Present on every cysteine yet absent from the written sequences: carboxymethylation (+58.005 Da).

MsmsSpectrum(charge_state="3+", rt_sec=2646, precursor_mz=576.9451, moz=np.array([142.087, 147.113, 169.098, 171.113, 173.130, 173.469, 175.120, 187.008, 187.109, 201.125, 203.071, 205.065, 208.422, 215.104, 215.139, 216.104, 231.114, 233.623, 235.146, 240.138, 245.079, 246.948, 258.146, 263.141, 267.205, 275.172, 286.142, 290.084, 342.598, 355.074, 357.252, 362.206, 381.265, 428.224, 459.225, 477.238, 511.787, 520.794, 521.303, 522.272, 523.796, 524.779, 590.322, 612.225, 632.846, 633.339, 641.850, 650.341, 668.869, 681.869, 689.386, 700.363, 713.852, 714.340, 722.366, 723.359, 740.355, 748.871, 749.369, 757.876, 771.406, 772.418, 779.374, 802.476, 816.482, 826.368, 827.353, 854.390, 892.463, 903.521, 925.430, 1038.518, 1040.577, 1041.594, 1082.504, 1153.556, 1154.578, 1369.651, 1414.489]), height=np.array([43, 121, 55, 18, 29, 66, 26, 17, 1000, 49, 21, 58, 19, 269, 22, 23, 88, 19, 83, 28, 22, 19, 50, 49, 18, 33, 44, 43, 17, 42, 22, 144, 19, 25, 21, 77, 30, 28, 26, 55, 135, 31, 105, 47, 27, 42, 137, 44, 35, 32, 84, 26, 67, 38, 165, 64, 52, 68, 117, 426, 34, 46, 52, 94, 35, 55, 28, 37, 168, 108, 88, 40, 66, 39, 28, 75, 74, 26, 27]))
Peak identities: y(1) 147.11; y(2) 275.17; y(3) 362.21; y(4) 477.24; y(5) 590.32; y(6) 689.39; y(7) 802.48; y(8) 903.52; y(9) 1040.58; y(9)^2 520.79; y(12)^2 641.85; y(13)^2 722.37; y(14)^2 757.88; b(2) 215.10; b(3) 286.14; y(4)-H2O 459.23; y(9)-H2O^2 511.79; y(12)-H2O^2 632.85; y(12)-NH3^2 633.34; y(13)-NH3^2 713.85; y(14)-H2O^2 748.87; y(14)-NH3^2 749.37; a(2) 187.11; a(3) 258.15; internal VA 171.11; internal TL 215.14; internal ACG 290.08
Peptide: DVACGANHTLVLDSQK
Conf.: 99%
Calculated monoisotopic mass: 1727.8148 Da | Precursor mass error: -0.8 ppm | Share of listed intensity explained: 60% | From protein: Protein RCC2 (Rcc2, Q8BK67) | Protein positions: 332-347 | Protein's organism: Mus musculus | Neutral mass: 1727.813 Da | Residues the ladder does not order: D1-V2, G5-N7

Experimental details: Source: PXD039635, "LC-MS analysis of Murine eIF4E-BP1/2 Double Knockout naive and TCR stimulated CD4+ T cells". Organism of origin: Mus musculus. The sample: material: CD4+ T cells. Protease for the digest: trypsin. Instrument: Orbitrap Fusion.